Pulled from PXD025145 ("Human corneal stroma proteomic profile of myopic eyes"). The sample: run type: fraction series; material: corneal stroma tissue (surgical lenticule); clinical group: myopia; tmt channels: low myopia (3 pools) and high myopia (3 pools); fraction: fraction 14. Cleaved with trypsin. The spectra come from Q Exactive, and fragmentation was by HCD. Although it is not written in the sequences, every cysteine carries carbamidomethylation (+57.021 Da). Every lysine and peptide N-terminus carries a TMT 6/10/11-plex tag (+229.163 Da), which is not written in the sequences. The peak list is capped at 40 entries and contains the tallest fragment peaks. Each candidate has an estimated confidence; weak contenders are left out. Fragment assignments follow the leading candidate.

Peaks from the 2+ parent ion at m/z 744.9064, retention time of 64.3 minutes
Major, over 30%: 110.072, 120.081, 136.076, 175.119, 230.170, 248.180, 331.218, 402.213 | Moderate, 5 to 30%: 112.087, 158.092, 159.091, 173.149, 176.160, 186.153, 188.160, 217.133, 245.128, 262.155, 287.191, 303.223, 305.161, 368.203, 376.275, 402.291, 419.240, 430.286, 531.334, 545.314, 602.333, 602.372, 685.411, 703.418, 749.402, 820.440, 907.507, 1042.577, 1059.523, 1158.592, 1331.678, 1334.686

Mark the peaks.
175.12 -> y1 +R, 419.24 -> y3 +PF, 1059.52 -> y9, 1158.59 -> y10 +V, 331.22 -> b1 +T, 430.29 -> b2 +V, 531.33 -> b3 +T, 602.37 -> b4 +A, 703.42 -> b5 +T, 907.51 -> b7 +FG, 158.09 -> y1-NH3, 305.16 -> y2-NH3, 402.21 -> y3-NH3, 685.41 -> b5-H2O, 303.22 -> a1, 402.29 -> a2, 217.13 -> int. PF-CO, 245.13 -> int. PF, 112.09 -> immonium R-NH3, 120.08 -> immonium F, 136.08 -> immonium Y, 230.17 -> whole tag

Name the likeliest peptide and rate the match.
TVTATFGYPFR (confidence 0.99)

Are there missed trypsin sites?
The peptide contains none.